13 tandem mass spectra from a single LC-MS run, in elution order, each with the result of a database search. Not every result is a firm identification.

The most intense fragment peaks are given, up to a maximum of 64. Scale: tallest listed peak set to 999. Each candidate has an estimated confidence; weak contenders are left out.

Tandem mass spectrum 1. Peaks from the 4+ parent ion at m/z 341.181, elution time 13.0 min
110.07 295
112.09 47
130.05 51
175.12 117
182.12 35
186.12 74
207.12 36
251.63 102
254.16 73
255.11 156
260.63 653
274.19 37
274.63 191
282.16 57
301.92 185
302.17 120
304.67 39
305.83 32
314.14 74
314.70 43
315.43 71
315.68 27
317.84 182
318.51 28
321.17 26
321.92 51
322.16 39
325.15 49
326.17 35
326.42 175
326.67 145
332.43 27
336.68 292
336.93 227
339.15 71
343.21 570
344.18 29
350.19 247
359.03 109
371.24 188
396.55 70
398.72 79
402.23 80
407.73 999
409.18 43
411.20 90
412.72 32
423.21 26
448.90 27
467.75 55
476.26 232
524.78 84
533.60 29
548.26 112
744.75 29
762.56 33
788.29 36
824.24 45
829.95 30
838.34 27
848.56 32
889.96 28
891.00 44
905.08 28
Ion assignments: 175.12 y1 +R; 274.19 y2 +V; 371.24 y3 +P; 186.12 y3(2+); 314.70 y5(2+) +TR; 343.21 y6(2+) +G; 407.73 y7(2+) +E; 476.26 y8(2+) +H; 317.84 y8(3+); 524.78 y9(2+) +P; 350.19 y9(3+); 402.23 y10(3+) +R; 301.92 y10(4+); 314.14 b2 +[Acetyl]-DR; 411.20 b3 +P; 548.26 b4 +H; 274.63 b4(2+); 339.15 b5(2+) +E; 398.72 y7-18(2+); 467.75 y8-17(2+); 409.18 b7-18(2+); 130.05 a1; 336.68 precursor-18(4+); 254.16 internal RP; 110.07 imm H; 112.09 imm R-17; 302.17 y10(4+) 13C; 336.93 precursor-18(4+) 13C
Putative IDs:
1. [Acetyl]-DRPHEGTRPVR (0.99)

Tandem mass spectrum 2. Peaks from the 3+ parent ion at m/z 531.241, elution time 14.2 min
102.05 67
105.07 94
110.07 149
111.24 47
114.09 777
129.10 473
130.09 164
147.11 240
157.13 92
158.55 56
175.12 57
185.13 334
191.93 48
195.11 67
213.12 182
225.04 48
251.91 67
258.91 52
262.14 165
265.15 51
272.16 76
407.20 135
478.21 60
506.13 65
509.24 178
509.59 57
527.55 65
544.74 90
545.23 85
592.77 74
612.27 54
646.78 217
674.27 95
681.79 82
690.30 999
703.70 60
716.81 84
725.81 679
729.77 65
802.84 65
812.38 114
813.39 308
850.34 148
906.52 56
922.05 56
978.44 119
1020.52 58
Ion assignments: 147.11 y1 +K; 262.14 y2 +D; 478.21 y4 +SE; 850.34 y7 +EDQ; 978.44 y8 +K; 646.78 y11(2+) +GEQ; 690.30 y12(2+) +S; 725.81 y13(2+) +A; 213.12 b2 +[Acetyl]-VA; 129.10 y1-18; 130.09 y1-17; 544.74 y9-18(2+); 545.23 y9-17(2+); 681.79 y12-17(2+); 716.81 y13-18(2+); 195.11 b2-18; 114.09 a1; 185.13 a2; 272.16 a3; 102.05 imm E
Putative IDs:
1. [Acetyl]-VASGEQKEDQSEDK (0.99)

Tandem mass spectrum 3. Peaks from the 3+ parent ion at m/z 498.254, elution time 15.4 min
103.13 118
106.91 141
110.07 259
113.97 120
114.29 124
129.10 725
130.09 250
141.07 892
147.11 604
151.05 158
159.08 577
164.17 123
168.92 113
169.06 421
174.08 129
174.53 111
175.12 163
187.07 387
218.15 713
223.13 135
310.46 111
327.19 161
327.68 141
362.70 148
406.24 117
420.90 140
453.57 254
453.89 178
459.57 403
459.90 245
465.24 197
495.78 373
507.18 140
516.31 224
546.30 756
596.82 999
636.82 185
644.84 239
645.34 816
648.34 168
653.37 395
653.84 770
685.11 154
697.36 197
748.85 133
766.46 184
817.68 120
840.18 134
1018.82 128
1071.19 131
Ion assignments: 147.11 y1 +K; 218.15 y2 +A; 516.31 y5 +QAV; 653.37 y6 +H; 327.19 y6(2+); 766.46 y7 +L; 495.78 y9(2+) +SH; 546.30 y10(2+) +T; 596.82 y11(2+) +T; 653.84 y12(2+) +N; 697.36 y13(2+) +S; 465.24 y13(3+); 187.07 b2 +[Acetyl]-GS; 129.10 y1-18; 130.09 y1-17; 644.84 y12-18(2+); 645.34 y12-17(2+); 169.06 b2-18; 159.08 a2; 110.07 imm H
Putative IDs:
1. [Acetyl]-GSNTTSHLHQAVAK (0.99)

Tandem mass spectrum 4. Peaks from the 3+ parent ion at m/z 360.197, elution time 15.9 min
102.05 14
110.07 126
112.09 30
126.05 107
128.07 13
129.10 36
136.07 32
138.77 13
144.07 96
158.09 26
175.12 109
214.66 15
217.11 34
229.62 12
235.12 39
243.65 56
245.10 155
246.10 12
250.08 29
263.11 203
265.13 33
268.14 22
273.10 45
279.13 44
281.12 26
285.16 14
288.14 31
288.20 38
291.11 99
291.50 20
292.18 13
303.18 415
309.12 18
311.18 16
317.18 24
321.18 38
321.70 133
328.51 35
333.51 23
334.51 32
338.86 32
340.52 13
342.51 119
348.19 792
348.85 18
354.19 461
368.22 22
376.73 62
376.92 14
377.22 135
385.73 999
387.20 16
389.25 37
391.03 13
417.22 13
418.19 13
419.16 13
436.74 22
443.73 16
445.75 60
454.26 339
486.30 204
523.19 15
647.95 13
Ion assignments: 175.12 y1 +R; 288.20 y2 +L; 389.25 y3 +T; 486.30 y4 +P; 243.65 y4(2+); 321.70 y5(2+) +R; 385.73 y6(2+) +Q; 454.26 y7(2+) +H; 303.18 y7(3+); 309.12 b2 +[Acetyl]-EH; 158.09 y1-17; 376.73 y6-18(2+); 377.22 y6-17(2+); 445.75 y7-17(2+); 291.11 b2-18; 419.16 b3-18; 288.14 b4-18(2+); 443.73 b7-18(2+); 144.07 a1; 281.12 a2; 354.19 precursor-18(3+); 102.05 imm E; 110.07 imm H; 112.09 imm R-17
Putative IDs:
1. [Acetyl]-EHQRPTLR (0.99)

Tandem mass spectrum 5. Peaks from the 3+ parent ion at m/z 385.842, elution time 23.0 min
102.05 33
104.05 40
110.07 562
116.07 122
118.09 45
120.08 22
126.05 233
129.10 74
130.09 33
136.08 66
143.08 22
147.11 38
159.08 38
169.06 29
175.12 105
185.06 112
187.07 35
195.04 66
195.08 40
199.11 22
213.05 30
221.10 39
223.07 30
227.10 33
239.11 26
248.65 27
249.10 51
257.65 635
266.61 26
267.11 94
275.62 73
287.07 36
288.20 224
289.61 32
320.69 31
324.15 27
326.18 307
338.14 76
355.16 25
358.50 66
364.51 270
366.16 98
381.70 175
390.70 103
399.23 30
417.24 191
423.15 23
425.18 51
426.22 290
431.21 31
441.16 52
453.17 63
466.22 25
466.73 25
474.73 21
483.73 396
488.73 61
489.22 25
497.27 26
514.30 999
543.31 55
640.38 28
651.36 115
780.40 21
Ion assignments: 175.12 y1 +R; 288.20 y2 +L; 417.24 y3 +E; 514.30 y4 +P; 257.65 y4(2+); 651.36 y5 +H; 326.18 y5(2+); 780.40 y6 +E; 390.70 y6(2+); 426.22 y7(2+) +A; 483.73 y8(2+) +D; 399.23 y3-18; 497.27 y4-17; 248.65 y4-18(2+); 381.70 y6-18(2+); 474.73 y8-18(2+); 287.07 b2-18; 441.16 b4-64; 364.51 precursor-64(3+); 159.08 internal DA-28; 187.07 internal DA; 199.11 internal PE-28; 227.10 internal PE; 239.11 internal EH-28; 249.10 internal EH-18; 267.11 internal EH; 338.14 internal AEH; 453.17 internal DAEH; 102.05 imm E; 104.05 imm M; 110.07 imm H
Putative IDs:
1. [Acetyl]-M[Oxidation]DAEHPELR (0.99)

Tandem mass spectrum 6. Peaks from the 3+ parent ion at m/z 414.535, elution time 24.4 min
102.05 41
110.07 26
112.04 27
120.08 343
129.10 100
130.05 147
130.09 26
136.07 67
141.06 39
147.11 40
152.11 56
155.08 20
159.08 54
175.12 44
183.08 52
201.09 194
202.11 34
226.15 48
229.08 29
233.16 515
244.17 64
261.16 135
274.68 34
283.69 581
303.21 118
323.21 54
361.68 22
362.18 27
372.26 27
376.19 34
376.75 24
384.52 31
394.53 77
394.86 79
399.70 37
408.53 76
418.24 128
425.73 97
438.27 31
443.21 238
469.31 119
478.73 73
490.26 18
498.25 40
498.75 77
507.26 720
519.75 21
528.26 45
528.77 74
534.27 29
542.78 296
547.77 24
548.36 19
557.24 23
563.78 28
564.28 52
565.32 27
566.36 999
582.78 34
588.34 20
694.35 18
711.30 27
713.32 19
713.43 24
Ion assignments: 147.11 y1 +K; 303.21 y2 +R; 152.11 y2(2+); 418.24 y3 +D; 694.35 y5 +EF; 425.73 y6(2+) +R; 507.26 y7(2+) +Y; 542.78 y8(2+) +A; 229.08 b2 +[Acetyl]-DA; 129.10 y1-18; 130.09 y1-17; 498.25 y7-18(2+); 498.75 y7-17(2+); 534.27 y8-17(2+); 130.05 a1; 201.09 a2; 408.53 precursor-18(3+); 102.05 imm E; 120.08 imm F; 136.07 imm Y
Putative IDs:
1. [Acetyl]-DAYREFDRK (0.99)

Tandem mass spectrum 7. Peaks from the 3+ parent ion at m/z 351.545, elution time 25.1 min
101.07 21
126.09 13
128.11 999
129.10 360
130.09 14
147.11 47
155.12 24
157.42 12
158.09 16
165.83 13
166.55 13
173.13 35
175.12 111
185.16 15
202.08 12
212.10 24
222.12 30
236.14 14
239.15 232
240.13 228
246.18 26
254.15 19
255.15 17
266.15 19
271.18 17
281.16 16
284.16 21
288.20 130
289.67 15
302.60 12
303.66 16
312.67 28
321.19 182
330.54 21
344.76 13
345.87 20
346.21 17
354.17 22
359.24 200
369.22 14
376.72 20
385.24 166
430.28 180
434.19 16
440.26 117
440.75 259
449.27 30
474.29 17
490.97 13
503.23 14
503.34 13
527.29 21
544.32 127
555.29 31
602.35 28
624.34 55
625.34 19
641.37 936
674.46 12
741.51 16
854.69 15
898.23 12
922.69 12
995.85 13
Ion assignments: 175.12 y1 +R; 288.20 y2 +I; 359.24 y3 +A; 430.28 y4 +A; 544.32 y5 +N; 641.37 y6 +P; 321.19 y6(2+); 385.24 y7(2+) +K; 449.27 y8(2+) +Q; 284.16 b2 +[Acetyl]-LQ; 158.09 y1-17; 271.18 y2-17; 527.29 y5-17; 624.34 y6-17; 312.67 y6-17(2+); 376.72 y7-17(2+); 440.75 y8-17(2+); 266.15 b2-18; 303.66 b5-17(2+); 128.11 a1; 345.87 precursor-17(3+); 212.10 internal PN; 354.17 internal PNAA; 101.07 imm Q
Putative IDs:
1. [Acetyl]-LQKPNAAIR (0.99)

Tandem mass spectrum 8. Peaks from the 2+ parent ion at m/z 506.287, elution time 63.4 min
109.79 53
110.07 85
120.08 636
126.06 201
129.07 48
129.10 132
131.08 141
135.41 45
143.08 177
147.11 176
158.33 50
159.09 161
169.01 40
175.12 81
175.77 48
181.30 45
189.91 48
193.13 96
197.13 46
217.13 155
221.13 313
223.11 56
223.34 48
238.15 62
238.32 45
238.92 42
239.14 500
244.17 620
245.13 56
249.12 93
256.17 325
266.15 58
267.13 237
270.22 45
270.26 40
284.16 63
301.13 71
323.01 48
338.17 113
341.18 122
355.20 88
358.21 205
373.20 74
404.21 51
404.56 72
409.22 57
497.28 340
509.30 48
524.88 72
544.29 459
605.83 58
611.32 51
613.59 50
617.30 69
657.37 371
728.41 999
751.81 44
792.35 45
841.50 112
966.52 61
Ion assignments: 147.11 y1 +K; 244.17 y2 +P; 358.21 y3 +N; 544.29 y4 +W; 657.37 y5 +L; 728.41 y6 +A; 841.50 y7 +L; 284.16 b2 +[Acetyl]-QL; 355.20 b3 +A; 129.10 y1-18; 341.18 y3-17; 267.13 b2-17; 338.17 b3-17; 143.08 a1; 256.17 a2; 497.28 precursor-18(2+); 301.13 internal WN; 159.09 imm W
Putative IDs:
1. [Acetyl]-QLALWNPK (0.99)

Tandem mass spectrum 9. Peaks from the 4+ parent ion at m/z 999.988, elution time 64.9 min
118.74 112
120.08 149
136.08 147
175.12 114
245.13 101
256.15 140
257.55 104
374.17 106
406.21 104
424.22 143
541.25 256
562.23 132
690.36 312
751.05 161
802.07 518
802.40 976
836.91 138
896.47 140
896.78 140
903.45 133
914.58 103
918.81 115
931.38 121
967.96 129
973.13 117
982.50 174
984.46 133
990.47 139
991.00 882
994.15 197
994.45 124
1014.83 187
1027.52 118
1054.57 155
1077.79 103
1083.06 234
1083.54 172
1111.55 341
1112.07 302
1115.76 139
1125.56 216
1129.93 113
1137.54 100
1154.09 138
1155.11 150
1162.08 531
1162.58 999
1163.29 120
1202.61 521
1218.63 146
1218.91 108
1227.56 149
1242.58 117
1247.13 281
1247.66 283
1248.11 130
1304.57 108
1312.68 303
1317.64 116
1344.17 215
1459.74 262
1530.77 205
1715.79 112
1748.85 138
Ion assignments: 175.12 y1 +R; 690.36 y6; 991.00 y18(2+); 1125.56 y21(2+) +PTA; 1154.09 y22(2+) +G; 1202.61 y23(2+) +P; 802.07 y23(3+); 1344.17 y25(2+) +PW; 982.50 y18-17(2+); 120.08 imm F; 802.40 y23(3+) 13C
Putative IDs:
1. [Carbamyl]-TEAPAPASSTPQEPWPGPTAPSPTSRPPWAVDPAFAER (0.60)
2. something unlisted (0.40)

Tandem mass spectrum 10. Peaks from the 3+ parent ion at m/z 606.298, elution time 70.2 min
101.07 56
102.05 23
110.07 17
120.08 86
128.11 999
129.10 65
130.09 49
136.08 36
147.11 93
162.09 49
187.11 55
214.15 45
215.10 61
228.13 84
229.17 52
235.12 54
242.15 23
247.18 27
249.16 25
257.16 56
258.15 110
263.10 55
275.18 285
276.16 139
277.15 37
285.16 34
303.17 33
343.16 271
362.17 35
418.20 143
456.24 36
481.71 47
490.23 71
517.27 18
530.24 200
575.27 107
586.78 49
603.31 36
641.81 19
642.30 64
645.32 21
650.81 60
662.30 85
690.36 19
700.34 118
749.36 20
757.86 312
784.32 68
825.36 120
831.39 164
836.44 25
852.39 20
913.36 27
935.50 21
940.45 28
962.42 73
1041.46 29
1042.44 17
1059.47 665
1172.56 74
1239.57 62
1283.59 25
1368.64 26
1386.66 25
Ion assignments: 147.11 y1 +K; 276.16 y2 +E; 575.27 y5 +PSD; 662.30 y6 +S; 825.36 y7 +Y; 962.42 y8 +H; 481.71 y8(2+); 1059.47 y9 +P; 530.24 y9(2+); 1172.56 y10 +L; 586.78 y10(2+); 650.81 y11(2+) +Q; 700.34 y12(2+) +V; 757.86 y13(2+) +D; 831.39 y14(2+) +F; 303.17 b2 +[Acetyl]-IF; 418.20 b3 +D; 517.27 b4 +V; 645.32 b5 +Q; 129.10 y1-18; 130.09 y1-17; 258.15 y2-18; 1041.46 y9-18; 1042.44 y9-17; 1283.59 y11-17; 641.81 y11-18(2+); 642.30 y11-17(2+); 749.36 y13-17(2+); 285.16 b2-18; 128.11 a1; 275.18 a2; 187.11 internal DV-28; 214.15 internal QL-28; 215.10 internal DV; 228.13 internal VQ; 235.12 internal PH; 242.15 internal QL; 263.10 internal FD; 343.16 internal DVQ; 362.17 internal FDV; 456.24 internal DVQL; 490.23 internal FDVQ; 101.07 imm Q; 102.05 imm E; 110.07 imm H; 120.08 imm F; 136.08 imm Y
Putative IDs:
1. [Acetyl]-IFDVQLPHYSPSDEK (0.99)

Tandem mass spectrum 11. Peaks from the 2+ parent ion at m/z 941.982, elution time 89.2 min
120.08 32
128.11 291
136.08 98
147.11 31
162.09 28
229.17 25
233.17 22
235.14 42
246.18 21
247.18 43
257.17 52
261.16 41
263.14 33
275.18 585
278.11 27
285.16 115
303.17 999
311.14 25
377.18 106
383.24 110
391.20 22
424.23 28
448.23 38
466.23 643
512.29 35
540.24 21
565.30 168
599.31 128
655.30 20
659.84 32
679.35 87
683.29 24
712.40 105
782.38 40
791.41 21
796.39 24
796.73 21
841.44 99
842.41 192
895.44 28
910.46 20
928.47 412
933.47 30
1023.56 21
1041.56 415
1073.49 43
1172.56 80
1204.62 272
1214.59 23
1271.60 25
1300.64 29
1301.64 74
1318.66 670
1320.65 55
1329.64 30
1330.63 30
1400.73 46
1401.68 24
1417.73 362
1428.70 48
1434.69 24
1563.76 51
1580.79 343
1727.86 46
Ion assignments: 147.11 y1 +K; 246.18 y2 +V; 383.24 y3 +H; 599.31 y5 +SE; 712.40 y6 +L; 841.44 y7 +E; 928.47 y8 +S; 1041.56 y9 +L; 1204.62 y10 +Y; 1318.66 y11 +N; 659.84 y11(2+); 1417.73 y12 +V; 1580.79 y13 +Y; 1727.86 y14 +F; 303.17 b2 +[Acetyl]-IF; 466.23 b3 +Y; 565.30 b4 +V; 679.35 b5 +N; 842.41 b6 +Y; 910.46 y8-18; 1301.64 y11-17; 1563.76 y13-17; 285.16 b2-18; 448.23 b3-18; 128.11 a1; 275.18 a2; 933.47 precursor-17(2+); 235.14 internal YV-28; 263.14 internal YV; 278.11 internal NY; 311.14 internal FY; 377.18 internal YVN; 391.20 internal NYL; 120.08 imm F; 136.08 imm Y
Putative IDs:
1. [Acetyl]-IFYVNYLSELSEHVK (0.99)

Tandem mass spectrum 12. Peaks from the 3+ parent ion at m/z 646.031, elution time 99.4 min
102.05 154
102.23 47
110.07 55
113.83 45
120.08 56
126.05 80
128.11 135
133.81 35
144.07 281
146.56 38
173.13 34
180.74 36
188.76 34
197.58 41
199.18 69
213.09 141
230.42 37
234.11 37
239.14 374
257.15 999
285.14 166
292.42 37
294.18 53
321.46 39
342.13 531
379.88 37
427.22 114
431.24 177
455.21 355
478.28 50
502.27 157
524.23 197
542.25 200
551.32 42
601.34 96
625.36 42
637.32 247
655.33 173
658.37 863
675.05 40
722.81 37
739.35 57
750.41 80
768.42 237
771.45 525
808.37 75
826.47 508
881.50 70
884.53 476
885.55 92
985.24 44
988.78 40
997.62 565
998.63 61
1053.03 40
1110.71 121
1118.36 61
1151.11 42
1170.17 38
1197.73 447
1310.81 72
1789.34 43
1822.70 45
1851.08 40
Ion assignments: 294.18 y2 +FK; 431.24 y3 +H; 502.27 y4 +A; 601.34 y5 +V; 658.37 y6 +G; 771.45 y7 +L; 884.53 y8 +L; 997.62 y9 +L; 1110.71 y10 +I; 1197.73 y11 +S; 1310.81 y12 +I; 826.47 y15(2+) +PDE; 551.32 y15(3+); 285.14 b2 +[Acetyl]-EI; 739.35 b6; 808.37 b7-18; 144.07 a1; 257.15 a2; 213.09 internal PD; 342.13 internal PDE; 455.21 internal IPDE; 542.25 internal PDEIS; 655.33 internal PDEISI; 102.05 imm E; 110.07 imm H; 120.08 imm F
Putative IDs:
1. [Acetyl]-EIPDEISILLLGVAHFK (0.99)

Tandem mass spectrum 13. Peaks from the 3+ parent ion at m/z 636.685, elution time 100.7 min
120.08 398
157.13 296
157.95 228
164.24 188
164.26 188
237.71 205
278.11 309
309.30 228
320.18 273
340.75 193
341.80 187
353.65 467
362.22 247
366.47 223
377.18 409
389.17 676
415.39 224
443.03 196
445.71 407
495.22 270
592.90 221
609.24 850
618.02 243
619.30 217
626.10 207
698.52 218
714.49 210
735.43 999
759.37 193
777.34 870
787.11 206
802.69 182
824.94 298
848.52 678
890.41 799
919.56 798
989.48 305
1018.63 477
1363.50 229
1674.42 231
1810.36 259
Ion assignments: 735.43 y6; 848.52 y7 +L; 919.56 y8 +A; 1018.63 y9 +V; 609.24 b4; 353.65 b5(2+) +P; 777.34 b6 +A; 389.17 b6(2+); 890.41 b7 +I; 445.71 b7(2+); 989.48 b8 +V; 824.94 b14(2+); 278.11 internal YN; 377.18 internal VYN
Putative IDs:
1. [Acetyl]-EHWNPAIVALVYNVLK (0.98)

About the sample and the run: The biological material was derived from Homo sapiens. The peptides come from proteins digested with trypsin. Frag. method: HCD.